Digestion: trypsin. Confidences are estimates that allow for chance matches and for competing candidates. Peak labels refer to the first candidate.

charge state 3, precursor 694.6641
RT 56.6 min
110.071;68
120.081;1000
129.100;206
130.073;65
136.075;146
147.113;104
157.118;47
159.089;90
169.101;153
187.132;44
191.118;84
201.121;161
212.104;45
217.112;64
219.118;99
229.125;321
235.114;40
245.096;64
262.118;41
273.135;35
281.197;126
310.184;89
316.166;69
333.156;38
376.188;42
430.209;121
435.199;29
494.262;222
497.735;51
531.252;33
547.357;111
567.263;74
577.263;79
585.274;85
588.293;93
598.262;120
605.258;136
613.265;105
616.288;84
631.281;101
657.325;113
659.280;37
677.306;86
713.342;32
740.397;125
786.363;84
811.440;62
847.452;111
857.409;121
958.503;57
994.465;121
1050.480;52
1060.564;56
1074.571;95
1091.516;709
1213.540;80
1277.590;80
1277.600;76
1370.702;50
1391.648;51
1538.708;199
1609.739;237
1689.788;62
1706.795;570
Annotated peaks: 147.113 y1, 494.262 y4, 657.325 y5, 786.363 y6, 857.409 y7, 994.465 y8, 497.735 y8++, 1091.516 y9, 1277.590 y10, 1391.648 y11, 1538.708 y12, 1609.739 y13, 1706.795 y14, 376.188 b3, 713.342 b12++, 1689.788 y14-NH3, 201.121 a2, 262.118 FN internal, 316.166 FPA internal, 333.156 AFN internal, 430.209 PAFN internal, 435.199 PHAE internal, 598.262 PHAEY internal, 616.288 PAFNW internal, 110.071 Imm-H, 120.081 Imm-F, 136.075 Imm-Y, 159.089 Imm-W
Candidate: LDFPAFNWPHAEYPSYK
ID confidence: 99%
Not ruled out: nothing close
Formula: C102H132N22O26; Precursor mass error: +1.0 ppm; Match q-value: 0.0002